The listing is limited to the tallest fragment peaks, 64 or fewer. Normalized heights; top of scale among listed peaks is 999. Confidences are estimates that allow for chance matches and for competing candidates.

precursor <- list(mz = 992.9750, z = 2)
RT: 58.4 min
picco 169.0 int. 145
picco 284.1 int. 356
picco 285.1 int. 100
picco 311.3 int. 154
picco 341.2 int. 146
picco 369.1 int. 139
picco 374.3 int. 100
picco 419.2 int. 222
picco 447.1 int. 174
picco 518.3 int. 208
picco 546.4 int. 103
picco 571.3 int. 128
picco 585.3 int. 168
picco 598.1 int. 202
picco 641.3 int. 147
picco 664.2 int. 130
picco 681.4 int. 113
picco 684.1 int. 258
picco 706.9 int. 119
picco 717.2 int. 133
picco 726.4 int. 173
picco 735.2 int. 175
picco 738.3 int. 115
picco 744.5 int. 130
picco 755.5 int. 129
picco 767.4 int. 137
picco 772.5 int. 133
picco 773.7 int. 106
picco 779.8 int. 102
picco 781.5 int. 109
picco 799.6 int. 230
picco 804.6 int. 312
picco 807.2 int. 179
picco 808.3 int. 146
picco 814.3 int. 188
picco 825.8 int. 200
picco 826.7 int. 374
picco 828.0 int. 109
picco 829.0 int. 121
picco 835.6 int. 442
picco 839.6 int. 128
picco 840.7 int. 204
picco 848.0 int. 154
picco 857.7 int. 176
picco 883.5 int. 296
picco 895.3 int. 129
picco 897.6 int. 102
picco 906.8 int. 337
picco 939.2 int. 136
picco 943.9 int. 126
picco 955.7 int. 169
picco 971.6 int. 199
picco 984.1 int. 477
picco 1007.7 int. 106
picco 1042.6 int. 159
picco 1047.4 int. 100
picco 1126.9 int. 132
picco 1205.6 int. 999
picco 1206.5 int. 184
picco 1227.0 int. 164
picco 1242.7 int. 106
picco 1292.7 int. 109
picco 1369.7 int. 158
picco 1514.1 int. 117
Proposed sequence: YGLPADYPTTAPNYSAQR 0.90
Elemental formula: C89H129N23O29
Error: +1.4 ppm
Share of listed intensity explained: 26%
Bonds covered: 6 of 17
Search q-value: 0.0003
Observed mass: 1983.935 Da
Stretches of unproven order: Y1-L3, P4-Y7, P8-T9, P12-S15, A16-R18
Peak labels: [(374.3, "y(3)"), (835.6, "y(7)"), (906.8, "y(8)"), (1007.7, "y(9)"), (1205.6, "y(11)"), (826.7, "y(15)(2+)"), (984.1, "prec-18(2+)"), (1206.5, "y(11) 13C")]

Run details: Sample source (organism): Methylorubrum extorquens PA1. Sample conditions: strain: PA1; material: bacterial cells. The digestion used trypsin. Instrument and fragmentation method: Orbitrap Fusion, HCD. Fragment masses are of low resolution, good to about 0.5 m/z.